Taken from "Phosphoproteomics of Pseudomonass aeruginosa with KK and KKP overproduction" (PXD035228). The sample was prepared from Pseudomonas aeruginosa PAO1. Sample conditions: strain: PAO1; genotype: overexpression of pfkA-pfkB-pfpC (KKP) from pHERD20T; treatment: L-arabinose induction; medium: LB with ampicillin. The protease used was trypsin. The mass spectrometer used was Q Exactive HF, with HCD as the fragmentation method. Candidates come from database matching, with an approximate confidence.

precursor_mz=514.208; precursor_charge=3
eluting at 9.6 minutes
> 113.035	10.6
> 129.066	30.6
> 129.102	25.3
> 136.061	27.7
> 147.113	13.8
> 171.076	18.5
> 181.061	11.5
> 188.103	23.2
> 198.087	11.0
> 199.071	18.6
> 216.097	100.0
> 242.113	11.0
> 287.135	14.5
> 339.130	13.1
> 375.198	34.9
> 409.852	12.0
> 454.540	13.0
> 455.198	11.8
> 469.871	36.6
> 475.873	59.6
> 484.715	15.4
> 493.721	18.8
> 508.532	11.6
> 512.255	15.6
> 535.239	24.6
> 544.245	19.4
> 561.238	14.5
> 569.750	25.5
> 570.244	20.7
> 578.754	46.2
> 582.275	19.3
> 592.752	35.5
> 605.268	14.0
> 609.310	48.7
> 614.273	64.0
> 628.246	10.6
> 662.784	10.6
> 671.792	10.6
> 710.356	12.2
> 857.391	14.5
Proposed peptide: TNAS(ph)TEM(ox)TPHGGNK (confidence 60%); alternatively TNAST(ph)EM(ox)TPHGGNK (confidence 35%)
Protein: PhoP/Q and low Mg2+ inducible outer membrane protein H1 (oprH, G3XD11)
Location: 167-180
Measured neutral mass: 1539.602 Da
Fragment assignments, taking the likeliest candidate: 147.11 y1, 375.20 y4, 188.10 y4 2+, 512.26 y5, 609.31 y6, 710.36 y7, 857.39 y8, 493.72 y9 2+, 544.25 y10 2+, 216.10 b2, 287.14 b3, 129.10 y1-H2O, 484.72 y9-H2O 2+, 535.24 y10-H2O 2+, 578.75 y11-H3PO4 2+, 614.27 y12-H3PO4 2+, 198.09 b2-H2O, 199.07 b2-NH3, 508.53 prec-NH3 3+